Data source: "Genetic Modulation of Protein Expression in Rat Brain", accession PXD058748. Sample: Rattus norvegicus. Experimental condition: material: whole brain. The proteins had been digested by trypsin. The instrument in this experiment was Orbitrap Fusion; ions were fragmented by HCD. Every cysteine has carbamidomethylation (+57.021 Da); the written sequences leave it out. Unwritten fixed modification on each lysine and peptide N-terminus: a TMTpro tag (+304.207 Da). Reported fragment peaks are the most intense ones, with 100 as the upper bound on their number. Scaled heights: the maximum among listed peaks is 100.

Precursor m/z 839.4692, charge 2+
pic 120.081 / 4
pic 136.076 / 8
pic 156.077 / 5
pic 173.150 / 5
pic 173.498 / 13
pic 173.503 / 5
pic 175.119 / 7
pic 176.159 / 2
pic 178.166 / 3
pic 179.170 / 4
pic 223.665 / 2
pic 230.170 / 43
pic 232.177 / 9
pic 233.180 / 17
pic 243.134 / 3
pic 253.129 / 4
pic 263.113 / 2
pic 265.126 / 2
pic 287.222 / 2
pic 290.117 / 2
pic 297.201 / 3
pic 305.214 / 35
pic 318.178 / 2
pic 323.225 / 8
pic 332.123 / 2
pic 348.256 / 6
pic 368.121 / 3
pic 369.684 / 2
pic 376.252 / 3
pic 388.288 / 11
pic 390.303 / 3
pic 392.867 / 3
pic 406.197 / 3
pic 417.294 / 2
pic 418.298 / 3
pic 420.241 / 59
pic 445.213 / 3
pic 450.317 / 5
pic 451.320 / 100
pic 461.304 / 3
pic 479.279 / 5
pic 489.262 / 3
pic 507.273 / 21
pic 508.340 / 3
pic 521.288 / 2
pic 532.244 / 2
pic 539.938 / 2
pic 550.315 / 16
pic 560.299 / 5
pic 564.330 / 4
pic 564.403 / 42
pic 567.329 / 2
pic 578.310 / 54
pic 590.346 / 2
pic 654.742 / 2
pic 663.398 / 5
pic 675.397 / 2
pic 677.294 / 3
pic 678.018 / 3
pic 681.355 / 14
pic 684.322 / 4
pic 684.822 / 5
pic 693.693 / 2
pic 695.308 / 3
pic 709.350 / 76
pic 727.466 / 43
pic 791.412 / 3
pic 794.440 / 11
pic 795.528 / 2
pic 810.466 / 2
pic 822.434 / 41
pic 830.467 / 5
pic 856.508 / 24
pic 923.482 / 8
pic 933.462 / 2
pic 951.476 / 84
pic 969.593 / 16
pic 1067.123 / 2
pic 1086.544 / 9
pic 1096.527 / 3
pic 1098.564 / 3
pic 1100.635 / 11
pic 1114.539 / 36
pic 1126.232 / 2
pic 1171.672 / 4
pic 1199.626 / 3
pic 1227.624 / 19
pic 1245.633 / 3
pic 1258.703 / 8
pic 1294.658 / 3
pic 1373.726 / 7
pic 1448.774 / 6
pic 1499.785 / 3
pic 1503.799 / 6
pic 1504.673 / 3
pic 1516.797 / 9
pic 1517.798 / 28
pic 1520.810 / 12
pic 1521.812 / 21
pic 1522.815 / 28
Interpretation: DSAMLEYLK (secure)
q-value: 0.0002; Protein: Ezrin (Ezr, P31977); Residues: 185-193; Observed mass: 1676.924 Da; Residues the ladder does not order: none
Peak labels:
y1: 451.32
b6: 951.48
b4: 709.35
b1: 420.24
b3: 578.31
y3: 727.47
y2: 564.40
b5: 822.43
b7: 1114.54
intact tag: 305.21
y4: 856.51
b2: 507.27
b8: 1227.62
a3: 550.32
y5: 969.59
a4: 681.36
a5: 794.44
y6: 1100.64
a7: 1086.54
y8: 1258.70
imm(Y): 136.08
a6: 923.48
b3-H2O: 560.30
a2: 479.28
precursor-H2O++: 830.47
y7: 1171.67
b2-H2O: 489.26
a8: 1199.63
b7-H2O: 1096.53
int(LE): 243.13
int(AMLE): 445.21
int(LEY): 406.20
int(SAM): 290.12
b6-H2O: 933.46